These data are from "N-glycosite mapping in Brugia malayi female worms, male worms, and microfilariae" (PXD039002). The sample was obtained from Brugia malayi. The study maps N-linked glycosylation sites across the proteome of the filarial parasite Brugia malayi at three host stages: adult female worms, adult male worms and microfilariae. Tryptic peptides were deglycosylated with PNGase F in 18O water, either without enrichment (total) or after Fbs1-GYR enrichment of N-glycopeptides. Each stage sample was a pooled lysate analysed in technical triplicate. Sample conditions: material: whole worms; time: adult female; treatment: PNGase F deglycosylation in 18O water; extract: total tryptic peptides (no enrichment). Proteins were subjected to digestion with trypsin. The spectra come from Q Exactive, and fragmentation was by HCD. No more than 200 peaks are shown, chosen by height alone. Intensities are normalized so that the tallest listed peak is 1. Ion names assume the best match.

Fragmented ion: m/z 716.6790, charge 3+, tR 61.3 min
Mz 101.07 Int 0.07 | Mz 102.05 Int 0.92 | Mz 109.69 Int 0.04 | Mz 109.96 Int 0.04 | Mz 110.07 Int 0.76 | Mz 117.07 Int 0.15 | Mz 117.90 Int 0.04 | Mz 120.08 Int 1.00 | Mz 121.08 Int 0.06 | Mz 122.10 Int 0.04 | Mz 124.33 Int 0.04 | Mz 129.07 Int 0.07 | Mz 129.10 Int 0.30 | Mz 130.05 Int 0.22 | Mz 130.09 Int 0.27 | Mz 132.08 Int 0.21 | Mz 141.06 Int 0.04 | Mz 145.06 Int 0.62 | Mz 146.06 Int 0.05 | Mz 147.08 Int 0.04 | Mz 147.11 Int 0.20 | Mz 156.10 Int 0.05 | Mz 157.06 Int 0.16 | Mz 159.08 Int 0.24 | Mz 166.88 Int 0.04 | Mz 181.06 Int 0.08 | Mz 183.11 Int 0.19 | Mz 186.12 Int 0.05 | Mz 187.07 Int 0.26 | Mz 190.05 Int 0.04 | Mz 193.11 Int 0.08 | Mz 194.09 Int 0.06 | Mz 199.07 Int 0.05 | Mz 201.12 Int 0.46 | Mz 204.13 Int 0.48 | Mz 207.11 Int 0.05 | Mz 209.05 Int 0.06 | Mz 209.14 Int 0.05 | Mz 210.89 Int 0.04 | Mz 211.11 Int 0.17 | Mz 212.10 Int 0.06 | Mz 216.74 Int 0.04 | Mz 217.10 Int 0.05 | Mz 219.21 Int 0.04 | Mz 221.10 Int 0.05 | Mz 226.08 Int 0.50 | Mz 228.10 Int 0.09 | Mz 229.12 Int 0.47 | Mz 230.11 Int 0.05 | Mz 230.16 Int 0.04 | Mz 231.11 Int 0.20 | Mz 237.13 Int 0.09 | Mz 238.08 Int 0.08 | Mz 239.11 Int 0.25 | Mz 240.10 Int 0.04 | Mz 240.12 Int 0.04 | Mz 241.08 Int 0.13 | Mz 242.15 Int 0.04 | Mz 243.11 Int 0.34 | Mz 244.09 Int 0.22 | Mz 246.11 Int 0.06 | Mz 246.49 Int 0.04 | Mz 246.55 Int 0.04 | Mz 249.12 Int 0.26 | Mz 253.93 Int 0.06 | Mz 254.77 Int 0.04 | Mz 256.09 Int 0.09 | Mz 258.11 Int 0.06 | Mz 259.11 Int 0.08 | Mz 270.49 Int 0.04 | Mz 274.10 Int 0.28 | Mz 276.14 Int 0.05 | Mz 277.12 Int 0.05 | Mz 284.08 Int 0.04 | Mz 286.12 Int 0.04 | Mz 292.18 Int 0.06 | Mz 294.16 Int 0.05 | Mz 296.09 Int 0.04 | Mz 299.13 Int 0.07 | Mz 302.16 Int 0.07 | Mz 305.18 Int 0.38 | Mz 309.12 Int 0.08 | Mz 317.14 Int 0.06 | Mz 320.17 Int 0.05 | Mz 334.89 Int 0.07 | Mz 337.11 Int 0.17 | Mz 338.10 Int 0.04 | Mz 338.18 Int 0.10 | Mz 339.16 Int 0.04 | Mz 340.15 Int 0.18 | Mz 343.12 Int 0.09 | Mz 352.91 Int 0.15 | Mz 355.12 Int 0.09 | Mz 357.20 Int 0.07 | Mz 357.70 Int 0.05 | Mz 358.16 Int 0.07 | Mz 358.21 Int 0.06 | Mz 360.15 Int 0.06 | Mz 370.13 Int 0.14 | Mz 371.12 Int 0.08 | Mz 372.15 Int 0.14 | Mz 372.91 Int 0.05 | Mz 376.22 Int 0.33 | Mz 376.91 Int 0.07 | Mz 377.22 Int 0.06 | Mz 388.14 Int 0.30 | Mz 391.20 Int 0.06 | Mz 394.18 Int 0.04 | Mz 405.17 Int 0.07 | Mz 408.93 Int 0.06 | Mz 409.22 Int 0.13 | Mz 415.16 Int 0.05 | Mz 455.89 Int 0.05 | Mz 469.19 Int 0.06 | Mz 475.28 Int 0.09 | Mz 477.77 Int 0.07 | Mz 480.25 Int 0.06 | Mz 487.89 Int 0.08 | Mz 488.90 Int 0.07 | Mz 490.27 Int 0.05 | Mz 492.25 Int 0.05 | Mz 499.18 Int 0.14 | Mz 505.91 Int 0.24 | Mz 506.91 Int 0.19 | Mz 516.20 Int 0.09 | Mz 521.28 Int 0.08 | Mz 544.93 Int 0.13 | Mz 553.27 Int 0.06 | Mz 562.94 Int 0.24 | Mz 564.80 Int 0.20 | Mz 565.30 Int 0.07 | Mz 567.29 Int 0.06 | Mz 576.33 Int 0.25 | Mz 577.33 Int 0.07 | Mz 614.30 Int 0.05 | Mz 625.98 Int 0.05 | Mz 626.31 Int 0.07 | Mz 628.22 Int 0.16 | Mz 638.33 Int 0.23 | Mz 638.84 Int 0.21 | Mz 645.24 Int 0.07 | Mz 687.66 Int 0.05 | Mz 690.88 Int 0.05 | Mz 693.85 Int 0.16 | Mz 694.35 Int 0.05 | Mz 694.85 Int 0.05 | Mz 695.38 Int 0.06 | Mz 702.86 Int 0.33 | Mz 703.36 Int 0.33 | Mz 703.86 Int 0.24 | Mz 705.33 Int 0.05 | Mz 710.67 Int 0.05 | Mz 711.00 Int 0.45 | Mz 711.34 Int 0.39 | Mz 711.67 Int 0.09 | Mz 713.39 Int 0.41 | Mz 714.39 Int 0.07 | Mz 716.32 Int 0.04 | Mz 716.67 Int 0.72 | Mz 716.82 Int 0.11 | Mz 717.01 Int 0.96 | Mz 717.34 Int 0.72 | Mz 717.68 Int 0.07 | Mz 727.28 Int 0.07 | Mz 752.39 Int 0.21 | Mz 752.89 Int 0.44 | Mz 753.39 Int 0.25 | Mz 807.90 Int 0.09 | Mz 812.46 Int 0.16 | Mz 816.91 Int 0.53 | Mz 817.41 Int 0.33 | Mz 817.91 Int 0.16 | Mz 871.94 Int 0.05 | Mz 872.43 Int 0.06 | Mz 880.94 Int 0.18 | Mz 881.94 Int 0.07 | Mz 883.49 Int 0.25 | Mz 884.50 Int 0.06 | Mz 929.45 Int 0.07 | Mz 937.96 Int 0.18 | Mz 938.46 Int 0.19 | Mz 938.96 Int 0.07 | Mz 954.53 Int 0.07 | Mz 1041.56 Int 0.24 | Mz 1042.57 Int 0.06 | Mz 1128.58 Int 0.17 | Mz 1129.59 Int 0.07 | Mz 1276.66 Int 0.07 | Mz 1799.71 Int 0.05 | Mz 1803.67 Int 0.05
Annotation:
* 101.07 = imm Q
* 102.05 = imm E
* 110.07 = imm H
* 117.07 = a2
* 120.08 = imm F
* 121.08 = imm F 13C
* 129.10 = y1-18
* 130.09 = y1-17
* 141.06 = int SA-18
* 145.06 = b2
* 146.06 = b2 13C
* 147.11 = y1
* 159.08 = int SA
* 183.11 = int TV-18
* 186.12 = y2-18
* 187.07 = int GE
* 201.12 = int TV
* 204.13 = y2
* 209.14 = int VH-28
* 211.11 = int EV-18
* 212.10 = int SAA-18
* 221.10 = int HT-18
* 226.08 = int EN-18
* 229.12 = int EV
* 230.11 = int SAA
* 237.13 = int VH
* 239.11 = int HT
* 240.10 = int QE-18
* 240.12 = int HT 13C
* 242.15 = int AAV
* 243.11 = int NQ
* 244.09 = int EN
* 246.11 = a3
* 249.12 = int EF-28
* 256.09 = b3-18
* 258.11 = int QE
* 259.11 = int EF-18
* 274.10 = b3
* 277.12 = int EF
* 305.18 = y3
* 317.14 = int SSAA
* 320.17 = int VHT-18
* 338.18 = int VHT
* 340.15 = int EVE-18
* 357.20 = y7(2+)
* 357.70 = y7(2+) 13C
* 358.16 = int EVE
* 358.21 = y4-18
* 360.15 = a4
* 370.13 = b4-18
* 371.12 = b4-17
* 372.15 = int ENQ
* 376.22 = y4
* 377.22 = y4 13C
* 388.14 = b4
* 409.22 = int AVHT
* 475.28 = y5
* 477.77 = y10(2+)
* 499.18 = b5-17
* 516.20 = b5
* 521.28 = y11(2+)
* 564.80 = y12(2+)
* 565.30 = y12(2+) 13C
* 576.33 = y6
* 577.33 = y6 13C
* 628.22 = b6-17
* 638.33 = y13(2+)
* 638.84 = y13(2+) 13C
* 645.24 = b6
* 687.66 = y20(3+)
* 693.85 = y14-18(2+)
* 694.35 = y14-18(2+) 13C
* 694.85 = y14-18(2+) 13C2
* 695.38 = y7-18
* 702.86 = y14(2+)
* 703.36 = y14(2+) 13C
* 703.86 = y14(2+) 13C2
* 710.67 = p-18(3+)
* 711.00 = p-17(3+)
* 711.34 = p-17(3+) 13C
* 711.67 = p-17(3+) 13C2
* 713.39 = y7
* 714.39 = y7 13C
* 716.67 = p(3+)
* 717.01 = p(3+) 13C
* 717.34 = p(3+) 13C2
* 717.68 = p(3+) 13C3
* 727.28 = b7-17
* 752.39 = y15(2+)
* 807.90 = y16-18(2+)
* 812.46 = y8
* 816.91 = y16(2+)
* 817.41 = y16(2+) 13C
* 817.91 = y16(2+) 13C2
* 871.94 = y17-18(2+)
* 872.43 = y17-18(2+) 13C
* 880.94 = y17(2+)
* 883.49 = y9
* 884.50 = y9 13C
* 929.45 = y18-17(2+)
* 937.96 = y18(2+)
* 938.46 = y18(2+) 13C
* 938.96 = y18(2+) 13C2
* 954.53 = y10
* 1041.56 = y11
* 1042.57 = y11 13C
* 1128.58 = y12
* 1129.59 = y12 13C
Best match: SGENQEVEFSSAAVHTVATGK, probability 99%
Modified residues: none | Elemental formula: C90H142N26O35 | Mass error: +1.0 ppm | Cleavages seen: 20 of 20 | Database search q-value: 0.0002 | Organism: Brugia malayi | Residues the ladder does not order: none